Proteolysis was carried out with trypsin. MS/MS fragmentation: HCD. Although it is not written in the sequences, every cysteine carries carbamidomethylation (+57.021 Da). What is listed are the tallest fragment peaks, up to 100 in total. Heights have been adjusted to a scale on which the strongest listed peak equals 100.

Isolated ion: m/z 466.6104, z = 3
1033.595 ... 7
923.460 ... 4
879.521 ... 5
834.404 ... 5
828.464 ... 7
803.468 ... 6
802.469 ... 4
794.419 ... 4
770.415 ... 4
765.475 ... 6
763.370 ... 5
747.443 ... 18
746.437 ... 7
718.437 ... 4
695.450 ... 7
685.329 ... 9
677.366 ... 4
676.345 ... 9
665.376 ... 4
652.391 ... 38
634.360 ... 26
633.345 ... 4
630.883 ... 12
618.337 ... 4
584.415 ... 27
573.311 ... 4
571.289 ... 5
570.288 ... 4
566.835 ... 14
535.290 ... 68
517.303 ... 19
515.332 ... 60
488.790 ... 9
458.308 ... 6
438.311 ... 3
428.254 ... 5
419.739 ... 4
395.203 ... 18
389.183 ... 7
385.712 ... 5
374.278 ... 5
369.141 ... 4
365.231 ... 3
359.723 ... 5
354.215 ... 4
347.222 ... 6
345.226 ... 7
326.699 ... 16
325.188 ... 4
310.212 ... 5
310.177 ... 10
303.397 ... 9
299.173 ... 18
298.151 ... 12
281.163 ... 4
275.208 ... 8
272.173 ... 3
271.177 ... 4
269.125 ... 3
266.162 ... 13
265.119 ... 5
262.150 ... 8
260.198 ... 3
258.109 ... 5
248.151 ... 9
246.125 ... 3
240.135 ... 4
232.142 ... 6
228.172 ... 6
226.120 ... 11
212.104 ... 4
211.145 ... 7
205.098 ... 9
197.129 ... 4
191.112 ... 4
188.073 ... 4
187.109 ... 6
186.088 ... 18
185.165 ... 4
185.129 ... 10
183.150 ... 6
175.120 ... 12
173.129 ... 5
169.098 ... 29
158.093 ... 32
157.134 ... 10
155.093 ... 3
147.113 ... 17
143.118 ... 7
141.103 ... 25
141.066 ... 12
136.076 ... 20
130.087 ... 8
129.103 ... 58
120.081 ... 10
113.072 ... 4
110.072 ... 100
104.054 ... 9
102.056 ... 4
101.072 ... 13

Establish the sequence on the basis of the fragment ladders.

The 3+ precursor ion, m/z 466.6104, has neutral mass 1396.809 Da.

y series, reading in from the C-terminus, initial value water plus a proton (19.018):
y1 175.120: +156.102 = R
y2 232.142: +57.022 = G
y3 345.226: +113.084 = L/I
y4 458.308: +113.082 = L/I
y5 515.332: +57.024 = G
y6 652.391: +137.059 = H
y7 765.475: +113.084 = L/I
y8 879.521: +114.046 = N
y10 1033.595: +154.074 = tentatively G + P, order unknown
Whole peptide (MH+) minus the last y ion: 364.22 = a gap, left open

Reading the b ions from the N-terminus, with a proton (1.007) as the start:
b2 266.162: +265.155 = tentatively H + K, order unknown
b3 365.231: +99.069 = V
b 633.345: +268.114 = tentatively H + M, order unknown
b 746.437: +113.092 = L/I

Result: {265.155}V{154.074}NLHGLLGR, incomplete where a mass is shown. Mass does not tell L from I, so L stands for either.

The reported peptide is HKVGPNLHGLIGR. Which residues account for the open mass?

- HK: calculated 265.154, observed 265.155
- GP: calculated 154.074, observed 154.074
The whole peptide comes to 1396.805 Da, against 1396.809 measured.

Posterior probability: 99%
Peak identities:
* 110.072 = H immonium
* 158.093 = y1-NH3
* 175.120 = y1
* 232.142 = y2
* 248.151 = b2-H2O
* 266.162 = b2
* 269.125 = GPN internal
* 325.188 = PNL internal
* 326.699 = y6 2+
* 345.226 = y3
* 347.222 = b3-H2O
* 365.231 = b3
* 458.308 = y4
* 488.790 = y9 2+
* 515.332 = y5
* 517.303 = y10 2+
* 566.835 = y11 2+
* 630.883 = y12 2+
* 633.345 = b6
* 652.391 = y6
* 718.437 = a7
* 746.437 = b7
* 765.475 = y7
* 879.521 = y8
* 1033.595 = y10